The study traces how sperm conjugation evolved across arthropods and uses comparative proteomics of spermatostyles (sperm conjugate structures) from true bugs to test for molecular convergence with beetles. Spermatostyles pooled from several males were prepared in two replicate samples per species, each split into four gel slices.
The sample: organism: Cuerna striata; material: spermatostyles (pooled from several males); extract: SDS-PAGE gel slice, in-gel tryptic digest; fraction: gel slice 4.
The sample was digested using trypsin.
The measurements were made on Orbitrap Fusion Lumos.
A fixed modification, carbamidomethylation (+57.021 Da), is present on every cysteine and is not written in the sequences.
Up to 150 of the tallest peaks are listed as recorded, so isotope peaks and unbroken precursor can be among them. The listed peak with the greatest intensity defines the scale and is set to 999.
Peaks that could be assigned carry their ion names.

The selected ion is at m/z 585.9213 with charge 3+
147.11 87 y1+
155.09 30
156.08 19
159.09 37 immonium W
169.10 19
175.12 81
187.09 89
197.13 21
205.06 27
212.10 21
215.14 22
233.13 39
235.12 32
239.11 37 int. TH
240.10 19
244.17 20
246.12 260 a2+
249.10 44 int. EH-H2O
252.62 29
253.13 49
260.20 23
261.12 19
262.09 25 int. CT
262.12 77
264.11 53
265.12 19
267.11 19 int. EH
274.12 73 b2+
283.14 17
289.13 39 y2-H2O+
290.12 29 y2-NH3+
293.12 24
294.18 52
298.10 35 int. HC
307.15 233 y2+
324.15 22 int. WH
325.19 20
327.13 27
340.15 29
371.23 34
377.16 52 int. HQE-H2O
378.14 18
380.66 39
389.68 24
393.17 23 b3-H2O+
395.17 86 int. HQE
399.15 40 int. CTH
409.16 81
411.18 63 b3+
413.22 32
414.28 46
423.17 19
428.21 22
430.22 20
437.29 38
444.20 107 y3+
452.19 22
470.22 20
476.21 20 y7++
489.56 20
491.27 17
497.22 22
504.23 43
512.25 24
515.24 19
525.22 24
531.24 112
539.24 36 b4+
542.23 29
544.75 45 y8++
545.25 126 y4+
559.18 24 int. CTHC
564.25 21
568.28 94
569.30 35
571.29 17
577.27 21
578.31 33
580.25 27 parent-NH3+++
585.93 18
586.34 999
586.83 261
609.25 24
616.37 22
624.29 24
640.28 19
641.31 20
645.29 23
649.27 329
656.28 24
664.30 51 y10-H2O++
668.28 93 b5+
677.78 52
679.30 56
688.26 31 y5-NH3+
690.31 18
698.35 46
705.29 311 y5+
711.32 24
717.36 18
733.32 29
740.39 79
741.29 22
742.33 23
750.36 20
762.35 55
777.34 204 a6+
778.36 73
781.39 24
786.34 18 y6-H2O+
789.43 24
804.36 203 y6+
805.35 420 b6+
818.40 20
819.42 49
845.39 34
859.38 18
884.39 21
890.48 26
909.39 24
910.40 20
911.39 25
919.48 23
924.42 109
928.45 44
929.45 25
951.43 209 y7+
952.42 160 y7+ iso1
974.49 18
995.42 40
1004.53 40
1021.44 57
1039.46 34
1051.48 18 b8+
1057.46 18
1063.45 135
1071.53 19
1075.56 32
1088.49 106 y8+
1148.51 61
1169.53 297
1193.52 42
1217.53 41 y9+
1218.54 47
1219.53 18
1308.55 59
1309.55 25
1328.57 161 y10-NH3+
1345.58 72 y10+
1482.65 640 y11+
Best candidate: SWHQEHFVCTHCK (confident)
PTMs: only the fixed ones; Formula: C76H106N24O21S2; Theoretical neutral mass: 1754.7406 Da; Precursor error: +0.8 ppm; Intensity explained: 44%; Bond coverage: 11 of 12; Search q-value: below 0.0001; Protein match: LIM zinc-binding domain-containing protein (g.16566, A0A1B6FL25); Observed mass: 1754.742 Da